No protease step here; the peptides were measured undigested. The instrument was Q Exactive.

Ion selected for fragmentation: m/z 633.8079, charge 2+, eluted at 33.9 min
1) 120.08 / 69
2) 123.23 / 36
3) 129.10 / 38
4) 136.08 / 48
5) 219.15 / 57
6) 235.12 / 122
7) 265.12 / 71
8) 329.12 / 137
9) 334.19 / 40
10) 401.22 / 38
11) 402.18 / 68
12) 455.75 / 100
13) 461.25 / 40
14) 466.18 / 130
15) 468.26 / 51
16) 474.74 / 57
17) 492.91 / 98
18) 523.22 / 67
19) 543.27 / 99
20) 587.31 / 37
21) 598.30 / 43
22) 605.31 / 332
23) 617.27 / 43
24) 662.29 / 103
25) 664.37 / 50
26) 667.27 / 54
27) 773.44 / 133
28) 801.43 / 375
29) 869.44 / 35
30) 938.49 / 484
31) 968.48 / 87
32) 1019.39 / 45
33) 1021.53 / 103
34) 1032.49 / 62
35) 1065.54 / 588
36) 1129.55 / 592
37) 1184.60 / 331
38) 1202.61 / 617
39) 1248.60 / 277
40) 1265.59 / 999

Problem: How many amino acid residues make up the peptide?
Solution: Residues: 10.

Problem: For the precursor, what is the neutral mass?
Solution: The calculation (m/z − 1.00728) × 2 returns 1265.601 Da.

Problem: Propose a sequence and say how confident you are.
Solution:
1. HPVRDPVHM(ox)Y (0.99)

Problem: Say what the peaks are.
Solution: {"y2": 329.12, "y3": 466.18, "y5": 662.29, "y8": 1032.49, "y9": 1129.55, "b2": 235.12, "b3": 334.19, "b5": 605.31, "b7": 801.43, "b7^2": 401.22, "b8": 938.49, "b9^2": 543.27, "y2-64": 265.12, "y3-64": 402.18, "y5-64": 598.30, "y9-64": 1065.54, "b5-18": 587.31, "b8-17^2": 461.25, "b9-64": 1021.53, "a7": 773.44, "int PVRD": 468.26, "int PVRDPV": 664.37, "Y immonium": 136.08}